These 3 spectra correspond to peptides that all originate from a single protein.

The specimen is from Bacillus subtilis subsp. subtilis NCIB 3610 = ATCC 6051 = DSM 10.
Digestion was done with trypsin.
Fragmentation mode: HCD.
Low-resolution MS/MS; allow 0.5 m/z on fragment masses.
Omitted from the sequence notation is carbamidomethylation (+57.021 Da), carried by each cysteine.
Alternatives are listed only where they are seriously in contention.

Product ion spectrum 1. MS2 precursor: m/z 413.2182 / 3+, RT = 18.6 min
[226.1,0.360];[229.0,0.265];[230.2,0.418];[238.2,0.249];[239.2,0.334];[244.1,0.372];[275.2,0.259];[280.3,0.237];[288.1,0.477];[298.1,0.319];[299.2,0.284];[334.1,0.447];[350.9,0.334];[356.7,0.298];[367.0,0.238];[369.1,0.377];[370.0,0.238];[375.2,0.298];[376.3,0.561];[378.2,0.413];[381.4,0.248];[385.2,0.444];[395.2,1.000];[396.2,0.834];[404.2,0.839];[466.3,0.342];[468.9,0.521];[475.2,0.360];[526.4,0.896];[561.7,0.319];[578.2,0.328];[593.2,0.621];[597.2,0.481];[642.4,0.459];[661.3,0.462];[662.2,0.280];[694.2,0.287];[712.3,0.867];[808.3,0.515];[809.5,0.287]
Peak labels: 275.2 is y2 +KK, 376.3 is y3 +T, 475.2 is y4 +V, 238.2 is y4++, 661.3 is y6 +GE, 808.3 is y7 +F, 468.9 is y8++ +K, 526.4 is y9++ +D, 561.7 is y10++ +A, 375.2 is y10+++, 809.5 is y7 M+1
Possible identities:
1. DADKFGEVTKK, 99%

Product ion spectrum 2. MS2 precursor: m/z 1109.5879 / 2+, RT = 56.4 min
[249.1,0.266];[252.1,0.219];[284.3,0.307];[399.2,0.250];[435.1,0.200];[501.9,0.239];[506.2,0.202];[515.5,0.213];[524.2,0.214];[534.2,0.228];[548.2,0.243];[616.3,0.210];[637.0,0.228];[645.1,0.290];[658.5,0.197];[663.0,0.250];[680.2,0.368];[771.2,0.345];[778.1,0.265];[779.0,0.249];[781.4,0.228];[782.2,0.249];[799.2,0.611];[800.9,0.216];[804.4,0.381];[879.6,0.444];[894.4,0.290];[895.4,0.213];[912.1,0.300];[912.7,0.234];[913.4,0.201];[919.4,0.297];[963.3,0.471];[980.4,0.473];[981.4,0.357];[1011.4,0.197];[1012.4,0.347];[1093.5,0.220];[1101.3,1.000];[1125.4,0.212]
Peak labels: 524.2 is y4, 980.4 is y8, 1093.5 is y9 +L, 249.1 is b2 +TF, 435.1 is b4 +AD, 548.2 is b5 +L, 799.2 is b7 +NH, 1011.4 is b9 +IV, 1125.4 is b10 +N, 645.1 is b6-NH3, 781.4 is b7-H2O, 782.2 is b7-NH3, 894.4 is b8-H2O, 771.2 is a7, 506.2 is y4-H2O or b9++, 1101.3 is parent-NH3++, 981.4 is y8 M+1
Possible identities:
1. TFADLNHIVNLSLQQTFTR, 99%

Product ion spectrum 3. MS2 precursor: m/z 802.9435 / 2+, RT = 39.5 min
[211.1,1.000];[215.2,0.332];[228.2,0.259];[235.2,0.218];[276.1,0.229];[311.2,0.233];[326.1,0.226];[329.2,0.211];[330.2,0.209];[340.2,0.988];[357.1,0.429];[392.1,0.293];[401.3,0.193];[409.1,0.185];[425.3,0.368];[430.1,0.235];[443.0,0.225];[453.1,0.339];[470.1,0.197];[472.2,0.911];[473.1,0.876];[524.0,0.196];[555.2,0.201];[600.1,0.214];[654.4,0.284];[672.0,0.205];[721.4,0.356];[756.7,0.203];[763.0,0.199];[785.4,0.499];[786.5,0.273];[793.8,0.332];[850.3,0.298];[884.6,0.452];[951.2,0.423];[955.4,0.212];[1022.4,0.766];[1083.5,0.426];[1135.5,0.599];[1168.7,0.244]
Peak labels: 409.1 is y3 +SFR, 721.4 is y6 +AQL, 850.3 is y7 +E, 951.2 is y8 +T, 1022.4 is y9 +A, 1135.5 is y10 +L, 228.2 is b2 +AR, 357.1 is b3 +E, 470.1 is b4 +I, 654.4 is b6 +LA, 884.6 is b8 +TE, 955.4 is b9 +A, 1083.5 is b10 +Q, 392.1 is y3-NH3, 211.1 is b2-NH3, 340.2 is b3-NH3, 453.1 is b4-NH3, 329.2 is a3, 555.2 is a5, 1168.7 is a11, 793.8 is parent-H2O++
Possible identities:
1. AREILATEAQLSFR, 99%

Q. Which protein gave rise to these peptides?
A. Protein translocase subunit SecDF (secDF, O32047).

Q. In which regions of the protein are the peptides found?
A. AREILATEAQLSFR (103-116), DADKFGEVTKK (153-163), TFADLNHIVNLSLQQTFTR (656-674).

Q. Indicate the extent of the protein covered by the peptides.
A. Sequence coverage is 6% (44 of 737 residues).